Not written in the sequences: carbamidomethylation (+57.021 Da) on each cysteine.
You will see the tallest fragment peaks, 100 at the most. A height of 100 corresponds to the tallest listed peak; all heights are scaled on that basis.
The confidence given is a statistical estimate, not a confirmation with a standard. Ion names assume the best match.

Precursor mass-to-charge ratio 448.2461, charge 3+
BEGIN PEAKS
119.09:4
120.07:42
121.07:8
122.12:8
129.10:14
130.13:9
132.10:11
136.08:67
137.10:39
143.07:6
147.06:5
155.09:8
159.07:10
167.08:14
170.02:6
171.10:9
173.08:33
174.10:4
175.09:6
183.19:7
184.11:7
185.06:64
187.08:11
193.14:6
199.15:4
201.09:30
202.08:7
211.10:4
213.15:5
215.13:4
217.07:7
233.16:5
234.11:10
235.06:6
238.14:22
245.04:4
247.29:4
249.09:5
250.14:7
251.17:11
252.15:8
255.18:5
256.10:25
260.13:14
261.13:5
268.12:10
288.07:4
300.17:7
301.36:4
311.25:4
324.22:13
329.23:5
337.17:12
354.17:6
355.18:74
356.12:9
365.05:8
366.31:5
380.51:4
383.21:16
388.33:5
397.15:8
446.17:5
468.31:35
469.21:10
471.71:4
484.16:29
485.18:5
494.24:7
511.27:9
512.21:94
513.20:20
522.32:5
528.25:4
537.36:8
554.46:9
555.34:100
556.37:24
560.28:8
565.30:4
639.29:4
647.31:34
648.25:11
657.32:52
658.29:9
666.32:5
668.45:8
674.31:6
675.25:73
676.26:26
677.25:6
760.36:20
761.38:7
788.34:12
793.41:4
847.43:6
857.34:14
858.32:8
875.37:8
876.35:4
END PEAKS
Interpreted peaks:
ion	m/z
y1 +R(+10)	185.06
y2 +A	256.10
y3 +V	355.18
y4 +L	468.31
y5 +S	555.34
y6 +L	668.45
b2 +TR(+10)	268.12
b3 +D	383.21
b4 +E	512.21
b5 +Y	675.25
b6 +L	788.34
b7 +S	875.37
y1-18	167.08
y2-18	238.14
y3-18	337.17
y5-18	537.36
b2-18	250.14
b4-18	494.24
b7-18	857.34
a4	484.16
immonium Y	136.08
y3 iso1	356.12
y4 iso1	469.21
b4 iso1	513.20
y5 iso1	556.37
b5 iso1	676.26
b7-18 iso1	858.32
b7 iso1	876.35
Hits: {"TR(+10)DEYLSLVAR(+10)": "99%"}
PTMs: a heavy SILAC label on R2 and a heavy SILAC label on R11
Calculated monoisotopic mass: 1341.7156 Da
Precursor mass error: +0.7 ppm
Intensity explained: 54%
From protein: Mediator of RNA polymerase II transcription subunit 15 (MED15, Q96RN5)
Organism: Homo sapiens
Measured neutral mass: 1341.716 Da
Residues whose order the peaks leave open: T1-R2

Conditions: Sample source (organism): Homo sapiens. Measurements were performed with Orbitrap Fusion as the instrument. Expect fragment mass errors of up to 0.5 m/z.